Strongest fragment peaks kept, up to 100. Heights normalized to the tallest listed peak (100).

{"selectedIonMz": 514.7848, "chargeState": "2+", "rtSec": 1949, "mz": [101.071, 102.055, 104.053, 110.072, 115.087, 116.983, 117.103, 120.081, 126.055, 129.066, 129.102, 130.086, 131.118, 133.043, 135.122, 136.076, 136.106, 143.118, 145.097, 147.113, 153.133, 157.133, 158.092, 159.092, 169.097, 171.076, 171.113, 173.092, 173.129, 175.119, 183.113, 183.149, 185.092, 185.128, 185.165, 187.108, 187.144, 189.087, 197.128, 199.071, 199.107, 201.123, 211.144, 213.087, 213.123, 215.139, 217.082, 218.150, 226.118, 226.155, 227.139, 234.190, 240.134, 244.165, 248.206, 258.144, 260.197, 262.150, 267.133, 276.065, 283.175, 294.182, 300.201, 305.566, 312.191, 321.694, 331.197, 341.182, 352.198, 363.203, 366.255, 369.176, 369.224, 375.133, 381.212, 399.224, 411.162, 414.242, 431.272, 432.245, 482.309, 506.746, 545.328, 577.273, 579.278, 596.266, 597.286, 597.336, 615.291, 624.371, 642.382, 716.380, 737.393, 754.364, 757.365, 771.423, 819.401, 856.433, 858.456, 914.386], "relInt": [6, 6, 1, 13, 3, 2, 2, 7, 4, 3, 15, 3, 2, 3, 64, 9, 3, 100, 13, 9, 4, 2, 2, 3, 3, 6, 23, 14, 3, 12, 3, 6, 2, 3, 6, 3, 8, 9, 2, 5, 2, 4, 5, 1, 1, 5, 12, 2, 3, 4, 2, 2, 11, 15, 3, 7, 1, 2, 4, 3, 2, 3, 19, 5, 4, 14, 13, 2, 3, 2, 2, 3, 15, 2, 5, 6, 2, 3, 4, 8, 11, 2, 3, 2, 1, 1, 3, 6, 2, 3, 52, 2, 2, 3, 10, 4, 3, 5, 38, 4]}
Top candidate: GISEPLTSPK (confident)
PTMs: none
Calculated mass: 1027.5550 Da
Bond coverage: 8 of 9
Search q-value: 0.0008
Protein: Titin (Ttn, A2ASS6)
Protein positions: 20862-20871
Species: Mus musculus
Precursor neutral mass: 1027.555 Da
Order not shown by the fragments: G1-I2
Fragment annotation: 102.055 immonium E, 129.102 y1-18, 130.086 y1-17, 143.118 a2, 147.113 y1, 171.076 TS-18 internal, 171.113 b2, 173.129 IS-28 internal, 183.113 IS-18 internal, 183.149 PL-28 internal, 185.092 SP internal, 187.144 LT-28 internal, 189.087 TS internal, 197.128 LT-18 internal, 199.071 SE-18 internal, 201.123 IS internal, 211.144 PL internal, 215.139 LT internal, 217.082 SE internal, 226.155 y2-18, 227.139 y2-17, 240.134 b3-18, 244.165 y2, 258.144 b3, 294.182 PLT-18 internal, 312.191 PLT internal, 321.694 y6^2, 331.197 y3, 369.176 b4-18, 399.224 PLTS internal, 432.245 y4, 545.328 y5, 624.371 y6-18, 642.382 y6, 771.423 y7, 858.456 y8

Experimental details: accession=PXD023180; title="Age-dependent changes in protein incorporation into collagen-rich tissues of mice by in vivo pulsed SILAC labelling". Species of origin: Mus musculus. Cleaved with trypsin. The data were collected using HCD fragmentation.